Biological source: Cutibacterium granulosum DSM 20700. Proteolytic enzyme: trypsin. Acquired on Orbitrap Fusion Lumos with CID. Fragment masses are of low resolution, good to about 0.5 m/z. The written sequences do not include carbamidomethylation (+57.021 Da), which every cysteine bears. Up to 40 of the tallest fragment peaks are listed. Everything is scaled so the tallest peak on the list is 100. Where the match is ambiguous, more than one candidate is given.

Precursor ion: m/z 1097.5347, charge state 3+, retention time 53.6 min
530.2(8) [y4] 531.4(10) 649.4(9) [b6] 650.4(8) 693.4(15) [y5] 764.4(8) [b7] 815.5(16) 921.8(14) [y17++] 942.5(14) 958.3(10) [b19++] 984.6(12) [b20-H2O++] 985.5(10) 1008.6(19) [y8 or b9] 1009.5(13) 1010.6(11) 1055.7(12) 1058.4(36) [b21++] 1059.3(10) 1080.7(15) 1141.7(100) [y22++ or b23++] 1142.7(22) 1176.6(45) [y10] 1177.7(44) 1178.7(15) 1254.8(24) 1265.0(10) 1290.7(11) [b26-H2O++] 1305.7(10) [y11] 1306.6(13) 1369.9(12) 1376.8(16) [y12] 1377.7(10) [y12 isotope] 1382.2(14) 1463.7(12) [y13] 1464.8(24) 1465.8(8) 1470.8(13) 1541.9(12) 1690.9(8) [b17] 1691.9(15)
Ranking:
  LLATLHDEN[+0.9840]GDVAVAGLHSAEPASVEYPEER | 0.80
  none of these | 0.20